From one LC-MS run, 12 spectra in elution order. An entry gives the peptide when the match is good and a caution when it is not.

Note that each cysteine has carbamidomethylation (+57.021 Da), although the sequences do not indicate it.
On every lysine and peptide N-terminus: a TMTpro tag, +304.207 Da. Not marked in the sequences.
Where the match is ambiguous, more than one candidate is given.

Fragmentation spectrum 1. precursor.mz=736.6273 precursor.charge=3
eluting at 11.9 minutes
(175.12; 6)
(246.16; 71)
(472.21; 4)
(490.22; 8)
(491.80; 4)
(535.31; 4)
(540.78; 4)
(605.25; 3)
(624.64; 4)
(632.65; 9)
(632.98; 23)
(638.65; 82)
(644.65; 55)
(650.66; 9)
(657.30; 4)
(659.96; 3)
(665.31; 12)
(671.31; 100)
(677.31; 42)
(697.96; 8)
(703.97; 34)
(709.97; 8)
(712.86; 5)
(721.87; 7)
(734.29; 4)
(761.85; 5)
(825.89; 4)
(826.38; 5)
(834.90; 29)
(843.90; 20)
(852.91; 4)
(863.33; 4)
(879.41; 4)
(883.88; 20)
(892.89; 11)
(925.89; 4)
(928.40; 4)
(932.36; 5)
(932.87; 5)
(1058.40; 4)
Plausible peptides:
1. RAS(ph)VRGS(ph)S(ph)EEDEDAR, 0.90
Modified residues: phosphorylation on S3, phosphorylation on S7 and phosphorylation on S8
Species: Homo sapiens
Labelled peaks:
(175.12; 6) [y1]
(246.16; 71) [y2]
(472.21; 4) [y4-H2O]
(490.22; 8) [y4]
(491.80; 4) [?]
(535.31; 4) [?]
(540.78; 4) [b7-H3PO4^2+]
(605.25; 3) [y5]
(624.64; 4) [?]
(632.65; 9) [?]
(632.98; 23) [?]
(638.65; 82) [?]
(644.65; 55) [?]
(650.66; 9) [?]
(657.30; 4) [?]
(659.96; 3) [?]
(665.31; 12) [?]
(671.31; 100) [?]
(677.31; 42) [?]
(697.96; 8) [?]
(703.97; 34) [precursor-H3PO4^3+]
(709.97; 8) [?]
(712.86; 5) [?]
(721.87; 7) [?]
(734.29; 4) [y6]
(761.85; 5) [?]
(825.89; 4) [?]
(826.38; 5) [?]
(834.90; 29) [?]
(843.90; 20) [?]
(852.91; 4) [?]
(863.33; 4) [y7]
(879.41; 4) [?]
(883.88; 20) [?]
(892.89; 11) [?]
(925.89; 4) [?]
(928.40; 4) [?]
(932.36; 5) [y8-H3PO4]
(932.87; 5) [b13-H3PO4^2+]
(1058.40; 4) [?]

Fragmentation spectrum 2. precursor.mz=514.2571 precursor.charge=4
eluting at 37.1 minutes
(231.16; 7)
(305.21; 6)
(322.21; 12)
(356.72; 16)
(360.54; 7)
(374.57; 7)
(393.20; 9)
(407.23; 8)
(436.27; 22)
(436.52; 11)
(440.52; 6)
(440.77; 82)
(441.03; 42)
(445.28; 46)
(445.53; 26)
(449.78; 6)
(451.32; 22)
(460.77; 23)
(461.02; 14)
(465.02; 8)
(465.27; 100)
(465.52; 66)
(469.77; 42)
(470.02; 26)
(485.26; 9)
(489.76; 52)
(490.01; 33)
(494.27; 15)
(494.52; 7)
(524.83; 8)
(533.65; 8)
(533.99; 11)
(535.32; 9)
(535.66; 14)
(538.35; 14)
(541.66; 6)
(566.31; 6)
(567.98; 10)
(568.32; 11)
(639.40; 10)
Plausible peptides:
1. RLS(ph)S(ph)LRAS(ph)TSK, 0.80
Labelled peaks:
(231.16; 7) [b1^2+]
(305.21; 6) [cleaved tag]
(322.21; 12) [b3-H3PO4^2+]
(356.72; 16) [?]
(360.54; 7) [?]
(374.57; 7) [?]
(393.20; 9) [b6^3+]
(407.23; 8) [?]
(436.27; 22) [?]
(436.52; 11) [?]
(440.52; 6) [?]
(440.77; 82) [?]
(441.03; 42) [?]
(445.28; 46) [?]
(445.53; 26) [?]
(449.78; 6) [?]
(451.32; 22) [y1]
(460.77; 23) [?]
(461.02; 14) [?]
(465.02; 8) [?]
(465.27; 100) [?]
(465.52; 66) [?]
(469.77; 42) [?]
(470.02; 26) [?]
(485.26; 9) [?]
(489.76; 52) [precursor-H3PO4^4+]
(490.01; 33) [precursor-H3PO4^4+ M+1]
(494.27; 15) [?]
(494.52; 7) [?]
(524.83; 8) [y7-H3PO4^2+]
(533.65; 8) [?]
(533.99; 11) [?]
(535.32; 9) [?]
(535.66; 14) [?]
(538.35; 14) [y2]
(541.66; 6) [?]
(566.31; 6) [?]
(567.98; 10) [?]
(568.32; 11) [?]
(639.40; 10) [y3]

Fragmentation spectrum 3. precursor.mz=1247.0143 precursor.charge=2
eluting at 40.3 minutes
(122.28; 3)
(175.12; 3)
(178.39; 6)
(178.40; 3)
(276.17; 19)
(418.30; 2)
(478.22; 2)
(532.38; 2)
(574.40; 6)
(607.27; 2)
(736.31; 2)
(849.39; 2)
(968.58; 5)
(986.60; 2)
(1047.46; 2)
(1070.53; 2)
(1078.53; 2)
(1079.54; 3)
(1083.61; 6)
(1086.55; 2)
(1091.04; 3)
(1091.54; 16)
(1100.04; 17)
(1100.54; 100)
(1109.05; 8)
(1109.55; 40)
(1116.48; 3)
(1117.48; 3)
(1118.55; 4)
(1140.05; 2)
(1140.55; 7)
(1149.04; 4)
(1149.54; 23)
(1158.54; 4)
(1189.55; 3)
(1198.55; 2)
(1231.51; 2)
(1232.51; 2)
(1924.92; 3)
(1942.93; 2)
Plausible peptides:
1. LRPIS(ph)DDS(ph)ES(ph)IEESDTR, 0.90
Modified residues: phosphorylation on S5, phosphorylation on S8 and phosphorylation on S10
Species: Homo sapiens
Labelled peaks:
(122.28; 3) [?]
(175.12; 3) [y1]
(178.39; 6) [?]
(178.40; 3) [?]
(276.17; 19) [y2]
(418.30; 2) [b1]
(478.22; 2) [y4]
(532.38; 2) [?]
(574.40; 6) [b2]
(607.27; 2) [y5]
(736.31; 2) [y6]
(849.39; 2) [y7]
(968.58; 5) [b6-H3PO4]
(986.60; 2) [?]
(1047.46; 2) [y9-H3PO4]
(1070.53; 2) [?]
(1078.53; 2) [?]
(1079.54; 3) [?]
(1083.61; 6) [b7-H3PO4]
(1086.55; 2) [?]
(1091.04; 3) [?]
(1091.54; 16) [?]
(1100.04; 17) [?]
(1100.54; 100) [?]
(1109.05; 8) [?]
(1109.55; 40) [?]
(1116.48; 3) [?]
(1117.48; 3) [?]
(1118.55; 4) [?]
(1140.05; 2) [?]
(1140.55; 7) [?]
(1149.04; 4) [?]
(1149.54; 23) [?]
(1158.54; 4) [?]
(1189.55; 3) [?]
(1198.55; 2) [?]
(1231.51; 2) [?]
(1232.51; 2) [?]
(1924.92; 3) [?]
(1942.93; 2) [?]

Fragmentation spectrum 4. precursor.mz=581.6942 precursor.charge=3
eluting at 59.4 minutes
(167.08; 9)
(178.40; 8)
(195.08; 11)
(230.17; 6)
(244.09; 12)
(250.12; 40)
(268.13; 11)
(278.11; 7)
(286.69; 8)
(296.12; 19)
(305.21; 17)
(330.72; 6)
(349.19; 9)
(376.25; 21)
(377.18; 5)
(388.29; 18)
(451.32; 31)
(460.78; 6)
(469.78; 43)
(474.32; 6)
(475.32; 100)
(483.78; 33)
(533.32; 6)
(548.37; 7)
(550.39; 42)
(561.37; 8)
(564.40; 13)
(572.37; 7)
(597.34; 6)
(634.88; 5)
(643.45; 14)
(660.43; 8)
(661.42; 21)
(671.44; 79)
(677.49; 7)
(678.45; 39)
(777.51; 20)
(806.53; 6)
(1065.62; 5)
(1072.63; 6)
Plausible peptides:
1. AVPVES(-h2o)PVQKV, 0.80
2. AVPVE(-h2o)SPVQKV, 0.05
Positional isomers that this scan does not fully resolve.
Species: Homo sapiens
Labelled peaks, taking the likeliest candidate:
(167.08; 9) [int(S(-h2o)P)]
(178.40; 8) [?]
(195.08; 11) [?]
(230.17; 6) [?]
(244.09; 12) [?]
(250.12; 40) [?]
(268.13; 11) [?]
(278.11; 7) [int(ES(-h2o)P-H2O)]
(286.69; 8) [?]
(296.12; 19) [int(ES(-h2o)P)]
(305.21; 17) [cleaved tag]
(330.72; 6) [?]
(349.19; 9) [?]
(376.25; 21) [b1]
(377.18; 5) [?]
(388.29; 18) [?]
(451.32; 31) [?]
(460.78; 6) [?]
(469.78; 43) [?]
(474.32; 6) [?]
(475.32; 100) [b2]
(483.78; 33) [?]
(533.32; 6) [?]
(548.37; 7) [?]
(550.39; 42) [y2]
(561.37; 8) [int(QK)]
(564.40; 13) [?]
(572.37; 7) [b3]
(597.34; 6) [?]
(634.88; 5) [y9^2+]
(643.45; 14) [a4]
(660.43; 8) [y3-H2O]
(661.42; 21) [y3-NH3]
(671.44; 79) [b4]
(677.49; 7) [?]
(678.45; 39) [y3]
(777.51; 20) [y4]
(806.53; 6) [?]
(1065.62; 5) [b8]
(1072.63; 6) [y7]

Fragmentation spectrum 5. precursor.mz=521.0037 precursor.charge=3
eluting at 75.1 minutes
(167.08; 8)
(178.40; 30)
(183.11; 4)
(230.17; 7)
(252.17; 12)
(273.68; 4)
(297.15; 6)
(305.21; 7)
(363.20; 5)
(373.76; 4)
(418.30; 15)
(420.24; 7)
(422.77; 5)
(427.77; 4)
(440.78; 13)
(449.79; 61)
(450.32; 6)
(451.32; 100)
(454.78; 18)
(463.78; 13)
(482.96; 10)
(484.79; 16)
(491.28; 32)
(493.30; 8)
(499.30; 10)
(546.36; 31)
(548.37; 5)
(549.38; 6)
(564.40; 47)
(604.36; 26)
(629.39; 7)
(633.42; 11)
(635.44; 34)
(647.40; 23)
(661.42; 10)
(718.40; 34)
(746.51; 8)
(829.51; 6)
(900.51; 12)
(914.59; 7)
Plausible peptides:
1. LQTLS(-h2o)PALK, 0.85
Modified residues: dehydration on S5
Species: Homo sapiens
Labelled peaks:
(167.08; 8) [int(S(-h2o)P)]
(178.40; 30) [?]
(183.11; 4) [int(LS(-h2o))]
(230.17; 7) [?]
(252.17; 12) [?]
(273.68; 4) [?]
(297.15; 6) [?]
(305.21; 7) [cleaved tag]
(363.20; 5) [?]
(373.76; 4) [?]
(418.30; 15) [b1]
(420.24; 7) [?]
(422.77; 5) [?]
(427.77; 4) [?]
(440.78; 13) [?]
(449.79; 61) [?]
(450.32; 6) [?]
(451.32; 100) [y1]
(454.78; 18) [?]
(463.78; 13) [?]
(482.96; 10) [?]
(484.79; 16) [?]
(491.28; 32) [?]
(493.30; 8) [?]
(499.30; 10) [?]
(546.36; 31) [b2]
(548.37; 5) [?]
(549.38; 6) [?]
(564.40; 47) [y2]
(604.36; 26) [?]
(629.39; 7) [b3-H2O]
(633.42; 11) [?]
(635.44; 34) [y3]
(647.40; 23) [b3]
(661.42; 10) [?]
(718.40; 34) [?]
(746.51; 8) [?]
(829.51; 6) [b5]
(900.51; 12) [?]
(914.59; 7) [y6]

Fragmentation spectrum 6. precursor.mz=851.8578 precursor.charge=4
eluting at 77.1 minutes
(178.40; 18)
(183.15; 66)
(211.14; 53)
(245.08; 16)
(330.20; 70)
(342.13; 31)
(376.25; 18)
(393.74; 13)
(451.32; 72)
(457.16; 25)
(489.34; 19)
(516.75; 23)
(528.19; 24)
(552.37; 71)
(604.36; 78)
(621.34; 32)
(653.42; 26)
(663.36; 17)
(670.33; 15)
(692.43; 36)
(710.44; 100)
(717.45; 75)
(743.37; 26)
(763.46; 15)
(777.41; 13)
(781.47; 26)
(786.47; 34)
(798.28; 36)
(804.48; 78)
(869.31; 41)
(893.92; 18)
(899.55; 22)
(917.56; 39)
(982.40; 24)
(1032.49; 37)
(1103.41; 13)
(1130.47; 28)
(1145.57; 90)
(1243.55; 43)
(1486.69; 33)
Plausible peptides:
1. ALDISLS(ph)S(ph)GEEDEGDEEDS(ph)TAGTTK, 0.60
2. ALDISLS(ph)S(ph)GEEDEGDEEDST(ph)AGTTK, 0.15
3. ALDISLSS(ph)GEEDEGDEEDS(ph)T(ph)AGTTK, 0.05
4. ALDISLS(ph)SGEEDEGDEEDS(ph)T(ph)AGTTK, 0.05
Positional isomers that this scan does not fully resolve.
Species: Homo sapiens
Labelled peaks, taking the likeliest candidate:
(178.40; 18) [?]
(183.15; 66) [?]
(211.14; 53) [?]
(245.08; 16) [int(ED)]
(330.20; 70) [?]
(342.13; 31) [?]
(376.25; 18) [b1]
(393.74; 13) [?]
(451.32; 72) [y1]
(457.16; 25) [?]
(489.34; 19) [b2]
(516.75; 23) [y7-NH3^2+]
(528.19; 24) [?]
(552.37; 71) [y2]
(604.36; 78) [b3]
(621.34; 32) [?]
(653.42; 26) [y3]
(663.36; 17) [?]
(670.33; 15) [?]
(692.43; 36) [y4-H2O]
(710.44; 100) [y4]
(717.45; 75) [b4]
(743.37; 26) [?]
(763.46; 15) [y5-H2O]
(777.41; 13) [?]
(781.47; 26) [y5]
(786.47; 34) [b5-H2O]
(798.28; 36) [?]
(804.48; 78) [b5]
(869.31; 41) [?]
(893.92; 18) [?]
(899.55; 22) [b6-H2O]
(917.56; 39) [b6]
(982.40; 24) [?]
(1032.49; 37) [y7-NH3]
(1103.41; 13) [?]
(1130.47; 28) [?]
(1145.57; 90) [?]
(1243.55; 43) [?]
(1486.69; 33) [?]

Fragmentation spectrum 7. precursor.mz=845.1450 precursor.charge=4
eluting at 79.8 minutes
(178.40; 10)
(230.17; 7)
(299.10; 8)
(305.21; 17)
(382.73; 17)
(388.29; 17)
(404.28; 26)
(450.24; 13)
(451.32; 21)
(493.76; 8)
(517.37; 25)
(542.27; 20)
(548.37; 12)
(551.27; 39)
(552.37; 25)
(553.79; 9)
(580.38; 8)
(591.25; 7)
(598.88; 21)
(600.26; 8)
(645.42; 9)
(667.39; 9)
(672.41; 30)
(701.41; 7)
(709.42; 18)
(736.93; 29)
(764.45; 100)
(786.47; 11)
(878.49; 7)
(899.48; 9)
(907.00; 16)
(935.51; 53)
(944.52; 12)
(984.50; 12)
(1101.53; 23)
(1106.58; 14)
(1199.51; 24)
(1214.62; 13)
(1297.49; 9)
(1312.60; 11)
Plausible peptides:
1. VIS(ph)DS(ph)ESDIGGS(ph)DVEFKPDTK, 0.45
2. VIS(ph)DSES(ph)DIGGS(ph)DVEFKPDTK, 0.35
3. VISDS(ph)ES(ph)DIGGS(ph)DVEFKPDTK, 0.15
Positional isomers that this scan does not fully resolve.
Species: Homo sapiens
Labelled peaks, taking the likeliest candidate:
(178.40; 10) [?]
(230.17; 7) [?]
(299.10; 8) [?]
(305.21; 17) [cleaved tag]
(382.73; 17) [y4^2+]
(388.29; 17) [?]
(404.28; 26) [b1]
(450.24; 13) [?]
(451.32; 21) [y1]
(493.76; 8) [?]
(517.37; 25) [b2]
(542.27; 20) [?]
(548.37; 12) [?]
(551.27; 39) [?]
(552.37; 25) [y2]
(553.79; 9) [?]
(580.38; 8) [int(FK)]
(591.25; 7) [?]
(598.88; 21) [y5^2+]
(600.26; 8) [?]
(645.42; 9) [?]
(667.39; 9) [y3]
(672.41; 30) [y6^2+]
(701.41; 7) [b4-H3PO4]
(709.42; 18) [int(EFK)]
(736.93; 29) [y7^2+]
(764.45; 100) [y4]
(786.47; 11) [y8^2+]
(878.49; 7) [y10-H3PO4^2+]
(899.48; 9) [?]
(907.00; 16) [y11-H3PO4^2+]
(935.51; 53) [y12-H3PO4^2+]
(944.52; 12) [?]
(984.50; 12) [y12^2+]
(1101.53; 23) [?]
(1106.58; 14) [?]
(1199.51; 24) [b8-H3PO4]
(1214.62; 13) [?]
(1297.49; 9) [b8]
(1312.60; 11) [b9-H3PO4]

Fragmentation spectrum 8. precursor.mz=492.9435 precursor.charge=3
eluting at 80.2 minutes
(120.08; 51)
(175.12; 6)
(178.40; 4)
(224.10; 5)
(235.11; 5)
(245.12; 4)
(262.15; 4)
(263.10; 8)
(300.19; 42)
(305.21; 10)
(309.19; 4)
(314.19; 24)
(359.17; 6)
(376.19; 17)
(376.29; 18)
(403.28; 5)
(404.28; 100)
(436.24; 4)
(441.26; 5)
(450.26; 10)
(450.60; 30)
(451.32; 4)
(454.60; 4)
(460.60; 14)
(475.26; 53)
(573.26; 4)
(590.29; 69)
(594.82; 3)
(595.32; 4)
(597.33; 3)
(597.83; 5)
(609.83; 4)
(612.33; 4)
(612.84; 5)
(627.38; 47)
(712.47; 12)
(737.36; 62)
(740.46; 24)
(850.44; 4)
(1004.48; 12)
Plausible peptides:
1. VPS(-h2o)GIFDVNSR, 0.85
Modified residues: dehydration on S3
Species: Homo sapiens
Labelled peaks:
(120.08; 51) [imm F]
(175.12; 6) [y1]
(178.40; 4) [?]
(224.10; 5) [int(PS(-h2o)G)]
(235.11; 5) [int(FD-CO)]
(245.12; 4) [y2-NH3]
(262.15; 4) [y2]
(263.10; 8) [int(FD)]
(300.19; 42) [?]
(305.21; 10) [cleaved tag]
(309.19; 4) [?]
(314.19; 24) [?]
(359.17; 6) [y3-NH3]
(376.19; 17) [y3]
(376.29; 18) [a1]
(403.28; 5) [?]
(404.28; 100) [b1]
(436.24; 4) [?]
(441.26; 5) [?]
(450.26; 10) [?]
(450.60; 30) [?]
(451.32; 4) [?]
(454.60; 4) [?]
(460.60; 14) [?]
(475.26; 53) [y4]
(573.26; 4) [y5-NH3]
(590.29; 69) [y5]
(594.82; 3) [?]
(595.32; 4) [?]
(597.33; 3) [?]
(597.83; 5) [?]
(609.83; 4) [?]
(612.33; 4) [?]
(612.84; 5) [?]
(627.38; 47) [b4]
(712.47; 12) [a5]
(737.36; 62) [y6]
(740.46; 24) [b5]
(850.44; 4) [y7]
(1004.48; 12) [?]

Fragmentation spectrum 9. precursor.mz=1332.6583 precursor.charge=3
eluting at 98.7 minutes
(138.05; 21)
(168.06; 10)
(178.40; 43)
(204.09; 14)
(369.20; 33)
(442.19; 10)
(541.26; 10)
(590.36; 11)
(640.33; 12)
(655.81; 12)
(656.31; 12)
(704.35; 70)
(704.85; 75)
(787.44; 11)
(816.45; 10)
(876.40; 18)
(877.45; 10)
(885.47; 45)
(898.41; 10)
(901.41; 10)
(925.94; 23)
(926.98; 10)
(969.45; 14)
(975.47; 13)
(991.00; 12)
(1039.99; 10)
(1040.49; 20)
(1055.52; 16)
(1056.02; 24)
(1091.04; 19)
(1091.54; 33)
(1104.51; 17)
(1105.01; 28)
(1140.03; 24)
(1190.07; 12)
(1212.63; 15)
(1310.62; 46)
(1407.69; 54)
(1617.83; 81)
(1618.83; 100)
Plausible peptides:
1. ERPES(ph)PMVPSEQVVEEAVPLPPQALTTSQDGHR selected as M+1, 0.90
Modified residues: phosphorylation on S5
Species: Homo sapiens
Labelled peaks:
(138.05; 21) [?]
(168.06; 10) [?]
(178.40; 43) [?]
(204.09; 14) [?]
(369.20; 33) [y3]
(442.19; 10) [int(PSEQ)]
(541.26; 10) [int(PSEQV)]
(590.36; 11) [b2]
(640.33; 12) [int(PSEQVV)]
(655.81; 12) [b8^2+]
(656.31; 12) [b8^2+ M+1]
(704.35; 70) [?]
(704.85; 75) [?]
(787.44; 11) [?]
(816.45; 10) [b4]
(876.40; 18) [b12^2+]
(877.45; 10) [?]
(885.47; 45) [b5-H3PO4]
(898.41; 10) [?]
(901.41; 10) [y8]
(925.94; 23) [b13^2+]
(926.98; 10) [?]
(969.45; 14) [?]
(975.47; 13) [b14^2+]
(991.00; 12) [b15-H3PO4^2+]
(1039.99; 10) [b15^2+]
(1040.49; 20) [b15^2+ M+1]
(1055.52; 16) [b16-H3PO4^2+]
(1056.02; 24) [b16-H3PO4^2+ M+1]
(1091.04; 19) [b17-H3PO4^2+]
(1091.54; 33) [b17-H3PO4^2+ M+1]
(1104.51; 17) [b16^2+]
(1105.01; 28) [b16^2+ M+1]
(1140.03; 24) [b17^2+]
(1190.07; 12) [?]
(1212.63; 15) [b8-H3PO4]
(1310.62; 46) [b8]
(1407.69; 54) [?]
(1617.83; 81) [y15]
(1618.83; 100) [y15 M+1]

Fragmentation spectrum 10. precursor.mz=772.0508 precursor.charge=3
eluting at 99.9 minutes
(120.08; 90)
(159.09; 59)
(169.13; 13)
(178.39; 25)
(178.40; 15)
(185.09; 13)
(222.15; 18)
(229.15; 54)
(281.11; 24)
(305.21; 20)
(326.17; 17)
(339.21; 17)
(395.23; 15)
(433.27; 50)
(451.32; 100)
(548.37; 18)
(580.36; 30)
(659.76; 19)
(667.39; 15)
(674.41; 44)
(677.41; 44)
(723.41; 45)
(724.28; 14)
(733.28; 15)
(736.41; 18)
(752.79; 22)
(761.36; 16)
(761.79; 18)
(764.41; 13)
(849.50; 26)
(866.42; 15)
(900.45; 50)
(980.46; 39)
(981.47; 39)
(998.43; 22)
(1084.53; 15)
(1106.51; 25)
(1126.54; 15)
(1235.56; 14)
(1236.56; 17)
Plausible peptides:
1. MISDDNWSLLS(ph)SEK selected as M+1, 0.95
Modified residues: phosphorylation on S11
Species: Homo sapiens
Labelled peaks:
(120.08; 90) [?]
(159.09; 59) [imm W]
(169.13; 13) [?]
(178.39; 25) [?]
(178.40; 15) [?]
(185.09; 13) [?]
(222.15; 18) [?]
(229.15; 54) [?]
(281.11; 24) [?]
(305.21; 20) [cleaved tag]
(326.17; 17) [?]
(339.21; 17) [?]
(395.23; 15) [?]
(433.27; 50) [?]
(451.32; 100) [y1]
(548.37; 18) [?]
(580.36; 30) [y2]
(659.76; 19) [?]
(667.39; 15) [y3]
(674.41; 44) [?]
(677.41; 44) [?]
(723.41; 45) [?]
(724.28; 14) [?]
(733.28; 15) [?]
(736.41; 18) [y4-H3PO4]
(752.79; 22) [?]
(761.36; 16) [?]
(761.79; 18) [?]
(764.41; 13) [?]
(849.50; 26) [y5-H3PO4]
(866.42; 15) [b5]
(900.45; 50) [?]
(980.46; 39) [b6]
(981.47; 39) [b6 M+1]
(998.43; 22) [?]
(1084.53; 15) [?]
(1106.51; 25) [?]
(1126.54; 15) [?]
(1235.56; 14) [b8-H2O]
(1236.56; 17) [b8-H2O M+1]

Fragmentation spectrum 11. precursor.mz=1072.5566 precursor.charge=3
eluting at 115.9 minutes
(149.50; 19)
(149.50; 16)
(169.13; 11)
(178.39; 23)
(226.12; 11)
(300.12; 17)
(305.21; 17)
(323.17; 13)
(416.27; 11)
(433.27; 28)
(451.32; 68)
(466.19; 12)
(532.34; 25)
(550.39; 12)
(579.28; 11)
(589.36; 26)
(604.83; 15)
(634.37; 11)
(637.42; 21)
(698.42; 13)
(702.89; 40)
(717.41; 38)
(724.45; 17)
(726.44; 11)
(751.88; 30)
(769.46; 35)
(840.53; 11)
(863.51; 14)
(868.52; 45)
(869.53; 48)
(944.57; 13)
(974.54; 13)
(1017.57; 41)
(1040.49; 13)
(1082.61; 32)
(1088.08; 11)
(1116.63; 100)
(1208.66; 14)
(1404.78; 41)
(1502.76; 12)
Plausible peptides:
1. QVGPPSFVPDSPSIPVGS(ph)PNFSSVK selected as M+1, 0.99
Modified residues: phosphorylation on S18
Species: Homo sapiens
Labelled peaks:
(149.50; 19) [?]
(149.50; 16) [?]
(169.13; 11) [?]
(178.39; 23) [?]
(226.12; 11) [?]
(300.12; 17) [int(PDS)]
(305.21; 17) [cleaved tag]
(323.17; 13) [?]
(416.27; 11) [?]
(433.27; 28) [b1]
(451.32; 68) [y1]
(466.19; 12) [?]
(532.34; 25) [b2]
(550.39; 12) [y2]
(579.28; 11) [?]
(589.36; 26) [b3]
(604.83; 15) [y9-H3PO4^2+]
(634.37; 11) [?]
(637.42; 21) [y3]
(698.42; 13) [?]
(702.89; 40) [y11-H3PO4^2+]
(717.41; 38) [?]
(724.45; 17) [y4]
(726.44; 11) [?]
(751.88; 30) [y11^2+]
(769.46; 35) [?]
(840.53; 11) [?]
(863.51; 14) [?]
(868.52; 45) [?]
(869.53; 48) [?]
(944.57; 13) [?]
(974.54; 13) [?]
(1017.57; 41) [b7]
(1040.49; 13) [?]
(1082.61; 32) [y7]
(1088.08; 11) [?]
(1116.63; 100) [b8]
(1208.66; 14) [y9-H3PO4]
(1404.78; 41) [y11-H3PO4]
(1502.76; 12) [y11]

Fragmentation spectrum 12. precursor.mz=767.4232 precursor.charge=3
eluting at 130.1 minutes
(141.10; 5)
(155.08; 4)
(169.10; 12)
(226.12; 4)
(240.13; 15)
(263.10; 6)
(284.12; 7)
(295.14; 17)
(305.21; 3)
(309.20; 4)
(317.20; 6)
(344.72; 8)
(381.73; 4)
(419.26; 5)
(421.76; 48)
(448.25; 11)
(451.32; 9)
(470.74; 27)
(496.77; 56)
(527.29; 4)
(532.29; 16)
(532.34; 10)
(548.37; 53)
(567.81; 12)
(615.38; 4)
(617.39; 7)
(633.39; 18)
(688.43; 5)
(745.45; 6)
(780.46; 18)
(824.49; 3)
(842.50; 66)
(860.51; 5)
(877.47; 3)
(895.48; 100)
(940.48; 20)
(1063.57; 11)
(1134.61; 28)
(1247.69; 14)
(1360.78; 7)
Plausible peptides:
1. NLTFDPAALLPGAS(ph)PK, 0.99
Modified residues: phosphorylation on S14
Species: Homo sapiens
Labelled peaks:
(141.10; 5) [int(PA-CO)]
(155.08; 4) [int(PG)]
(169.10; 12) [int(PA)]
(226.12; 4) [int(PGA)]
(240.13; 15) [int(PAA)]
(263.10; 6) [int(FD)]
(284.12; 7) [int(DPA)]
(295.14; 17) [?]
(305.21; 3) [cleaved tag]
(309.20; 4) [y3-H3PO4^2+]
(317.20; 6) [?]
(344.72; 8) [y4-H3PO4^2+]
(381.73; 4) [?]
(419.26; 5) [b1]
(421.76; 48) [y6-H3PO4^2+]
(448.25; 11) [?]
(451.32; 9) [y1]
(470.74; 27) [y6^2+]
(496.77; 56) [?]
(527.29; 4) [y7^2+]
(532.29; 16) [?]
(532.34; 10) [b2]
(548.37; 53) [y2]
(567.81; 12) [?]
(615.38; 4) [b3-H2O]
(617.39; 7) [y3-H3PO4]
(633.39; 18) [b3]
(688.43; 5) [y4-H3PO4]
(745.45; 6) [y5-H3PO4]
(780.46; 18) [b4]
(824.49; 3) [?]
(842.50; 66) [y6-H3PO4]
(860.51; 5) [?]
(877.47; 3) [b5-H2O]
(895.48; 100) [b5]
(940.48; 20) [y6]
(1063.57; 11) [b7]
(1134.61; 28) [b8]
(1247.69; 14) [b9]
(1360.78; 7) [b10]

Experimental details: Taxon: Homo sapiens. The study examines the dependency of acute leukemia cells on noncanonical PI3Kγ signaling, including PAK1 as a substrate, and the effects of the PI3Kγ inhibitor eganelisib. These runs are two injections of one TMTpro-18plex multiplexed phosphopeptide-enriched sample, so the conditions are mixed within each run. Urea lysis, reduction/alkylation, LysC/trypsin digestion, TMTpro-18plex labelling, Fe-NTA phosphopeptide enrichment (mini-phos), StageTip desalting; nanoLC on Accucore C18 column, Orbitrap Fusion Lumos with FAIMSpro, high-resolution MS2. The sample: extract: phosphopeptide enrichment (Fe-NTA). Proteins were digested with trypsin. MS instrument: Orbitrap Fusion Lumos | fragmentation: HCD.